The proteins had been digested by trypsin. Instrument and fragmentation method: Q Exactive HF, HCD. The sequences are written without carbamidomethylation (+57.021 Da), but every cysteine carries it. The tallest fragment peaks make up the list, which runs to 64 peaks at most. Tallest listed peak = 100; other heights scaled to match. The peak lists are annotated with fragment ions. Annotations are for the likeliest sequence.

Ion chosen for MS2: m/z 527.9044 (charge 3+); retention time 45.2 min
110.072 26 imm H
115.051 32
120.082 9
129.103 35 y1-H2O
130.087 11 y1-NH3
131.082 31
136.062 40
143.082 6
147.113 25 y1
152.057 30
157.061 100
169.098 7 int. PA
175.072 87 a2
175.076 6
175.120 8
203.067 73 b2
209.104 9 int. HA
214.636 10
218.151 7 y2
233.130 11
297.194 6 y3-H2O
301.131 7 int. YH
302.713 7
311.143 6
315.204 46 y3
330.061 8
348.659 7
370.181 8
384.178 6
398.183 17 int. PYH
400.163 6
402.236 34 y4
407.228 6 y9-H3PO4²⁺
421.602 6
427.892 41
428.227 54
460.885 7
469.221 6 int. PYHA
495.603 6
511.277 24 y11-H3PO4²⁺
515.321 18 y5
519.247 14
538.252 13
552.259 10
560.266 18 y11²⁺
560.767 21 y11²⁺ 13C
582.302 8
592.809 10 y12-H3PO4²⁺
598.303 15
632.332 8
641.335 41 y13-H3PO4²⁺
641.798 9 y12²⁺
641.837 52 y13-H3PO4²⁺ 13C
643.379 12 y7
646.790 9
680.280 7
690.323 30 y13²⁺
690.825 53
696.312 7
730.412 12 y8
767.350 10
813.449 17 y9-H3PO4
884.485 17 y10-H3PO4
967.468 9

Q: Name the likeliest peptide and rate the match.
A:
#1 SDPYHAT(ph)SGALSPAK | fairly high, 85%
#2 SDPYHATS(ph)GALSPAK | very low, 15%